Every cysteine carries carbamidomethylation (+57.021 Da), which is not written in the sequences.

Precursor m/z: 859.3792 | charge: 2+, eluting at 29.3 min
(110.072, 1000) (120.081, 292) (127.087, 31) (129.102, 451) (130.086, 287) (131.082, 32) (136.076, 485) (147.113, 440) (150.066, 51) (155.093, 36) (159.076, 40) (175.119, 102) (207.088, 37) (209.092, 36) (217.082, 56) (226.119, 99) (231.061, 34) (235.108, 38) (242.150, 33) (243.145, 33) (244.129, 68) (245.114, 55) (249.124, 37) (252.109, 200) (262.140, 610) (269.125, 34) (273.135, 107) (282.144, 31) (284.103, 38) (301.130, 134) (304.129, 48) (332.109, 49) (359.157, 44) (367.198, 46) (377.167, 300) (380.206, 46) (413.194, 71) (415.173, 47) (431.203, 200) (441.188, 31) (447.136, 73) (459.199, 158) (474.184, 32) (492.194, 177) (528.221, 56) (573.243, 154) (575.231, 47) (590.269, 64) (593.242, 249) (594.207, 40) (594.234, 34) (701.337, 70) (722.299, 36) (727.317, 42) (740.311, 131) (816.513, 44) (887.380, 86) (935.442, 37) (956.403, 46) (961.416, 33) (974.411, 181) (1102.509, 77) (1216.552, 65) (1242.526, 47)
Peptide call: GTYHNK[+43.0058]SFFTDDDK - 65% / [+43.0058]-GTYHNKSFFTDDDK - 35%
Positional isomers that this scan does not fully resolve.
Protein match: Rho GDP-dissociation inhibitor 2 (ARHGDIB, P52566)
Position in protein: 170-183
Taxon: Homo sapiens
Observed mass: 1716.744 Da
Interpreted peaks (top candidate):
147.113 → y1 +K
262.140 → y2 +D
377.167 → y3 +D
492.194 → y4 +D
593.242 → y5 +T
740.311 → y6 +F
887.380 → y7 +F
974.411 → y8 +S
159.076 → b2 +GT
459.199 → b4 +YH
573.243 → b5 +N
129.102 → y1-H2O
130.086 → y1-NH3
244.129 → y2-H2O
245.114 → y2-NH3
359.157 → y3-H2O
474.184 → y4-H2O
575.231 → y5-H2O
722.299 → y6-H2O
956.403 → y8-H2O
1242.526 → y10-NH3
304.129 → b3-H2O
441.188 → b4-H2O
727.317 → b6-NH3
961.416 → b8-NH3
131.082 → a2
431.203 → a4
217.082 → int(TD)
231.061 → int(DD)
235.108 → int(SF)
249.124 → int(FT)
252.109 → int(HN)
273.135 → int(YH-CO)
301.130 → int(YH)
332.109 → int(TDD)
415.173 → int(YHN)
447.136 → int(TDDD)
110.072 → immonium H
120.081 → immonium F
136.076 → immonium Y

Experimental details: Species sampled: Homo sapiens. Sample conditions: clinical group: histologically normal; time: adult; material: monocytes; extract: SDS-PAGE gel protein fractionation; method: gel fractionation, LTQ Orbitrap Velos; fraction: 02. The proteins had been digested by trypsin. Fragmentation | HCD.